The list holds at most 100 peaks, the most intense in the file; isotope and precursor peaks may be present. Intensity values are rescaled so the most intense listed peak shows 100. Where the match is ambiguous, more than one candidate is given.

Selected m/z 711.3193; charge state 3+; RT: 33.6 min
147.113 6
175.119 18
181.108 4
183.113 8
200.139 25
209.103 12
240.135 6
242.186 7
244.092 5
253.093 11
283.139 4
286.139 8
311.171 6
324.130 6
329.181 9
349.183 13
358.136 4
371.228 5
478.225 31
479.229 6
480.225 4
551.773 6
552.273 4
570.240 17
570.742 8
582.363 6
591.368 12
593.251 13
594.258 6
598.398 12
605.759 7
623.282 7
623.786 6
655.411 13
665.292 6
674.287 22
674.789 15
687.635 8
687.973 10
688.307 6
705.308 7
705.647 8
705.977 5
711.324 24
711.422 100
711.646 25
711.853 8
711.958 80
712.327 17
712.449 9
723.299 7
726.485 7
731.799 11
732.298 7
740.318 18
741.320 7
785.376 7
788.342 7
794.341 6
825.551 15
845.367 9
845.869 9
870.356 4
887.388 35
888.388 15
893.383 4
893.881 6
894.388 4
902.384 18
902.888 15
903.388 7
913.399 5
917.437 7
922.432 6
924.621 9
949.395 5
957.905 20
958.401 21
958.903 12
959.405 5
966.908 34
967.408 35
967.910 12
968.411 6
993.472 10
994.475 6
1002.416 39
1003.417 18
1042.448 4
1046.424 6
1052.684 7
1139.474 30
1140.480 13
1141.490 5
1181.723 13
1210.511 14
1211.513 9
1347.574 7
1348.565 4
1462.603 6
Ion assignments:
175.119 → y(1)
181.108 → int(HA-CO)
183.113 → b(2)-NH3
200.139 → b(2)
209.103 → int(HA)
244.092 → int(EN)
253.093 → int(DH)
311.171 → b(3)-H2O
324.130 → int(DHA)
329.181 → b(3)
349.183 → y(3)
358.136 → int(ENN)
478.225 → y(4)
479.229 → y(4) iso1
570.240 → y(9)^2+
570.742 → y(9)^2+ iso1
593.251 → y(5)
594.258 → y(5) iso1
605.759 → y(10)^2+
623.282 → b(11)^2+
623.786 → b(11)^2+ iso1
674.287 → y(11)^2+
674.789 → y(11)^2+ iso1
687.635 → y(17)^3+
687.973 → y(17)^3+ iso1
688.307 → y(17)^3+ iso2
705.308 → precursor-H2O^3+
705.647 → precursor-H2O^3+ iso1
705.977 → precursor-H2O^3+ iso2
723.299 → y(6)-NH3
731.799 → y(12)^2+
732.298 → y(12)^2+ iso1
740.318 → y(6)
741.320 → y(6) iso1
785.376 → b(7)
788.342 → y(13)^2+
845.367 → y(14)^2+
845.869 → y(14)^2+ iso1
870.356 → y(7)-NH3
887.388 → y(7)
888.388 → y(7) iso1
893.383 → y(15)-H2O^2+
893.881 → y(15)-NH3^2+
894.388 → y(15)-NH3^2+ iso1
902.384 → y(15)^2+
902.888 → y(15)^2+ iso1
903.388 → y(15)^2+ iso2
922.432 → b(8)
957.905 → y(16)-H2O^2+
958.401 → y(16)-H2O^2+ iso1
958.903 → y(16)-H2O^2+ iso2
959.405 → y(16)-H2O^2+ iso3
966.908 → y(16)^2+
967.408 → y(16)^2+ iso1
967.910 → y(16)^2+ iso2
968.411 → y(16)^2+ iso3
993.472 → b(9)
994.475 → b(9) iso1
1002.416 → y(8)
1003.417 → y(8) iso1
1139.474 → y(9)
1140.480 → y(9) iso1
1141.490 → y(9) iso2
1210.511 → y(10)
1211.513 → y(10) iso1
1347.574 → y(11)
1462.603 → y(12)
Top candidate: AKENNIDHAHDFFDESSR, secure
Modified residues: none | Elemental formula: C90H130N28O33 | Calculated monoisotopic mass: 2130.9355 Da | Error: +0.3 ppm | Intensity explained: 64% | Bond coverage: 16 of 17 | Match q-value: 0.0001 | Observed mass: 2130.936 Da | Order not fixed by the main ion series: none
Apparently also in the isolation window: IKEQVVKPLAGLK (2+, m/z 711.96): y(1) 147.113, b(2) 242.186, b(3) 371.228, y(7) 726.485, y(8) 825.551, y(9) 924.621, y(10) 1052.684, y(11) 1181.723

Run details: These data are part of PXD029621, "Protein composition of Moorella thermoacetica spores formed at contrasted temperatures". In terms of species, the sample is from Moorella thermoacetica ATCC 39073. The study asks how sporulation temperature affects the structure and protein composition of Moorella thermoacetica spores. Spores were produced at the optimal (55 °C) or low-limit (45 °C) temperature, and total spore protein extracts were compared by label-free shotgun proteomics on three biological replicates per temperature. Conditions of this sample: strain: ATCC 39073; material: spores; treatment: sporulation at 55 °C; medium: meat liver agar; extract: total spore protein extract. The sample was digested using trypsin. Spectra were acquired by HCD fragmentation; the instrument was Exactive Plus.